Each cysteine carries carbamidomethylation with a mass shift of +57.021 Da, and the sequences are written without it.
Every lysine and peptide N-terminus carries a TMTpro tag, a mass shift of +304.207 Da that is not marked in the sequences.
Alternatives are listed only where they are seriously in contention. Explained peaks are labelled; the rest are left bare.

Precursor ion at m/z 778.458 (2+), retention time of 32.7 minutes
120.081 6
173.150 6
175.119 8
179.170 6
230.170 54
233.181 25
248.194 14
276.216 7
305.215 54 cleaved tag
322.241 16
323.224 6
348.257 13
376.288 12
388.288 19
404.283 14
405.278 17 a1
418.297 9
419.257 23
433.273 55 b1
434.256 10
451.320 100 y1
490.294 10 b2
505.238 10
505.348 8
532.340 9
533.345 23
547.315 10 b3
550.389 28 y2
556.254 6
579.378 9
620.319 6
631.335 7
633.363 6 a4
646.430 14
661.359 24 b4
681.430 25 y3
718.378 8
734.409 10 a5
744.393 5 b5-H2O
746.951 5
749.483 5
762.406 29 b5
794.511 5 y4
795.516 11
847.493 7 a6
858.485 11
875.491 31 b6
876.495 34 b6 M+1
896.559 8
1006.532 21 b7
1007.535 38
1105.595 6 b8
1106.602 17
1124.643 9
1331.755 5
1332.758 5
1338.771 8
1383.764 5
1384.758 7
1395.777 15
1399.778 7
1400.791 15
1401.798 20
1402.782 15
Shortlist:
  QGGNTLMVK 0.99
Formula: C55[13C]14H120N14[15N]4O19S | Intensity explained: 46% | Bonds covered: 8 of 8 | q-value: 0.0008 | Species: Rattus norvegicus | Neutral mass: 1554.901 Da

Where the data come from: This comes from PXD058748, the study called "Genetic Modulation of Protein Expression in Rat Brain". In terms of species, the sample is from Rattus norvegicus. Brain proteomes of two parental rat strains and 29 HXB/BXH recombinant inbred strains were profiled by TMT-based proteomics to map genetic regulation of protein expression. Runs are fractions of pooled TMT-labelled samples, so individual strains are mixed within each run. Experimental condition: material: whole brain. The digest was prepared with trypsin. Spectra were acquired by HCD fragmentation; the instrument was Orbitrap Fusion.